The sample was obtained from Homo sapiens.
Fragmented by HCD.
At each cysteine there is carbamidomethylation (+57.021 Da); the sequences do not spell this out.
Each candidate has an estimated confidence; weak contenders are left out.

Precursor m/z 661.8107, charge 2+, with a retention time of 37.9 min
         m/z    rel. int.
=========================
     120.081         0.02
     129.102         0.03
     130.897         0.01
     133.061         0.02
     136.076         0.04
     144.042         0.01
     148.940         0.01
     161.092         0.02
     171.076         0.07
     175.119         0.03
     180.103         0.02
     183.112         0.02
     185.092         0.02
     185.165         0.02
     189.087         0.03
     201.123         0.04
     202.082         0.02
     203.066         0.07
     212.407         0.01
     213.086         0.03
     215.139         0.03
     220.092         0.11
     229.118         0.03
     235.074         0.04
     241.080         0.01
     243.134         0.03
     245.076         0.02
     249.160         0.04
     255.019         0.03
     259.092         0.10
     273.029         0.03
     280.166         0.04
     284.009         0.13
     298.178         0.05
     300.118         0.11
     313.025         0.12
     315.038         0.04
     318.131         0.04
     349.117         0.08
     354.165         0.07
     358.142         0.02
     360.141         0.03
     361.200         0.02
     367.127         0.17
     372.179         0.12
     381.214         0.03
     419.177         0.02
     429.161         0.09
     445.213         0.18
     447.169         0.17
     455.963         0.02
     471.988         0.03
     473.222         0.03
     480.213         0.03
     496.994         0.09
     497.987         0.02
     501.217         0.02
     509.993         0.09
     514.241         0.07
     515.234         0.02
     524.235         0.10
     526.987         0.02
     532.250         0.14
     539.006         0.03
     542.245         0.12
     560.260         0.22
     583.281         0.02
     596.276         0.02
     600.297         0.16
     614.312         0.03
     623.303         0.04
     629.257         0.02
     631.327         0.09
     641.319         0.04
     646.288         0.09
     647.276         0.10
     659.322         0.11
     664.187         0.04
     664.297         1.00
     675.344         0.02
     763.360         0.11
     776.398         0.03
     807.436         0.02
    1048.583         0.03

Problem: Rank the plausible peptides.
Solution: STEELVPSIM(+15.99)SN
Conf.: 0.99
Competing matches: none

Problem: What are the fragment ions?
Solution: y(1) at 133.061, a(2) at 161.092, b(2)-H2O at 171.076, int(SI-H2O) at 183.112, int(PS) at 185.092, b(2) at 189.087, int(SI) at 201.123, y(2)-H2O at 202.082, y(2)-NH3 at 203.066, int(EL-CO) at 215.139, y(2) at 220.092, int(M(+15.99)S) at 235.074, int(EE-H2O) at 241.080, int(EL) at 243.134, int(EE) at 259.092, int(PSI-H2O) at 280.166, int(PSI) at 298.178, b(3)-H2O at 300.118, b(3) at 318.131, y(3)-H2O at 349.117, int(EEL-H2O) at 354.165, int(TEE) at 360.141, y(3) at 367.127, int(EEL) at 372.179, a(4) at 419.177, b(4)-H2O at 429.161, int(PSIM(+15.99)) at 445.213, b(4) at 447.169, int(TEEL) at 473.222, y(4) at 480.213, b(5)-H2O at 542.245, b(5) at 560.260, y(6)-CH4SO at 600.297, a(6) at 631.327, b(6)-H2O at 641.319, y(6)-H2O at 646.288, y(6)-NH3 at 647.276, b(6) at 659.322, y(6) at 664.297, y(7) at 763.360

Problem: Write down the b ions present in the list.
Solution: b2, b3, b4, b5 and b6.

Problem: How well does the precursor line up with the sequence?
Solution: m/z (calc) = 661.8109; error = -0.2 ppm.

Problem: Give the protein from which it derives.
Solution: 5'-nucleotidase domain-containing protein 3 (NT5DC3, Q86UY8), residues 67 to 78.

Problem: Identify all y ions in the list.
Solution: y1, y2, y3, y4, y6 and y7.